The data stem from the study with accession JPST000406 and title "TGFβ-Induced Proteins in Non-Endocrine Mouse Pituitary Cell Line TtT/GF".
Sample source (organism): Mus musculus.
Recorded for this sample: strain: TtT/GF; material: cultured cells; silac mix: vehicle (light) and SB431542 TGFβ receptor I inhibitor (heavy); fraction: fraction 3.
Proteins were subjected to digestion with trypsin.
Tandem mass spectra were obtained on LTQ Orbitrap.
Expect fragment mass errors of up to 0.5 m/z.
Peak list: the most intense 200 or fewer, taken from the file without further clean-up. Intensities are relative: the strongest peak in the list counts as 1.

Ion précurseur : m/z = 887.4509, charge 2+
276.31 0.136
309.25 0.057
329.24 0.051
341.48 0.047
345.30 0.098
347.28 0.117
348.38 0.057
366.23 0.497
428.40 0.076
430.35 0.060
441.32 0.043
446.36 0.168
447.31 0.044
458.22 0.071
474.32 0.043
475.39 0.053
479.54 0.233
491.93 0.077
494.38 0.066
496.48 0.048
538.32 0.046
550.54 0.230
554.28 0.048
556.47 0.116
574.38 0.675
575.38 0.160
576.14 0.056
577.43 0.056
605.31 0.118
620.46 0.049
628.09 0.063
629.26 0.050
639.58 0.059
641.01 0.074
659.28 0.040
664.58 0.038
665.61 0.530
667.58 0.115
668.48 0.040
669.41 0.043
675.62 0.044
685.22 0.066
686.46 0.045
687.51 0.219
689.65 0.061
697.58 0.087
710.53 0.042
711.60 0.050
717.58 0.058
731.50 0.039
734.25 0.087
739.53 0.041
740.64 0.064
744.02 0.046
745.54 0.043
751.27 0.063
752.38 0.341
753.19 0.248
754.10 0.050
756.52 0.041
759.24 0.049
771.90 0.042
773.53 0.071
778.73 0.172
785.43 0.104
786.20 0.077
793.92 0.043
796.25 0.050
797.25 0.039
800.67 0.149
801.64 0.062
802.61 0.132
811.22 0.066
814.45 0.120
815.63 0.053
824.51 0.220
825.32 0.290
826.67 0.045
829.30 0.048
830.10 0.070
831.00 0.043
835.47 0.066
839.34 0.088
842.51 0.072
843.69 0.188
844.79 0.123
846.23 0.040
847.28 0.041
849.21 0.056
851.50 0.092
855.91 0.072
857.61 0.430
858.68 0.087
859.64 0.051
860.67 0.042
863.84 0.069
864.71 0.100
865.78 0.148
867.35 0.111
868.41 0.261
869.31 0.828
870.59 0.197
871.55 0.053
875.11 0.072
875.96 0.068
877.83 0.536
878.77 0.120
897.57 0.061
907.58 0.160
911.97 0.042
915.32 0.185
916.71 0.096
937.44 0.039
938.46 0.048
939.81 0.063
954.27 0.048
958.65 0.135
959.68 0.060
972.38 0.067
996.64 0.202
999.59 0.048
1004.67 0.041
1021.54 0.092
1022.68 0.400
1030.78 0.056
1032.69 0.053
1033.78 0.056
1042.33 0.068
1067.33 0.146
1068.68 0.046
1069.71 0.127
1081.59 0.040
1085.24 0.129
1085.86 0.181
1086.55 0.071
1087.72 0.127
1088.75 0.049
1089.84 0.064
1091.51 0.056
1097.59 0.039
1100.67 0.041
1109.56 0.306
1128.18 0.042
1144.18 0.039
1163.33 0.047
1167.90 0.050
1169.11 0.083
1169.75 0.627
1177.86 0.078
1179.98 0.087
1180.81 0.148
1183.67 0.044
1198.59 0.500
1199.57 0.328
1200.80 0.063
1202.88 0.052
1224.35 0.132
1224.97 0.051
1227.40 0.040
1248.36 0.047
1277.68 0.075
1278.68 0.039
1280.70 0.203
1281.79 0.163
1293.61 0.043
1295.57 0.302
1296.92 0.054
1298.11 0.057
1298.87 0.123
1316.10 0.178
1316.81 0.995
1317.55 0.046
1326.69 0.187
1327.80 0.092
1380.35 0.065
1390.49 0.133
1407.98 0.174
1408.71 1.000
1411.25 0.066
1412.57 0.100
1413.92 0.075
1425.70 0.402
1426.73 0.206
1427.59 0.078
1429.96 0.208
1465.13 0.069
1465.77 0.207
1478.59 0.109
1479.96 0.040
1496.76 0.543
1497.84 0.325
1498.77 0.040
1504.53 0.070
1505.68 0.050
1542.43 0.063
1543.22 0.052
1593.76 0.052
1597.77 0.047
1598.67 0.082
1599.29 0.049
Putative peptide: AC[Carbamidomethyl]LIFFDEIDAIGGAR[Label:13C(6)] (99%)
Mods: carbamidomethylation on C2 and a heavy SILAC label on R16
Theoretical neutral mass: 1772.8863 Da
Backbone bonds with an ion: 12 of 15
Taxon: Mus musculus
Measured neutral mass: 1772.887 Da
Order not shown by the fragments: A1-L3, G14-A15
Labelled peaks: y3 = 309.25, b3 = 345.30, y4 = 366.23, a4 = 430.35, y5 = 479.54, y6 = 550.54, a5 = 577.43, b5 = 605.31, y7 = 665.61, b6 = 752.38, y8 = 778.73, b7 = 867.35, y9 = 907.58, b8 = 996.64, y10-H2O = 1004.67, y10 = 1022.68, b9 = 1109.56, y11 = 1169.75, b11-H2O = 1277.68, b11-H2O isotope = 1278.68, b11 = 1295.57, y12-H2O = 1298.87, y12 = 1316.81, b12 = 1408.71, y13 = 1429.96, b13 = 1465.77, b15 = 1593.76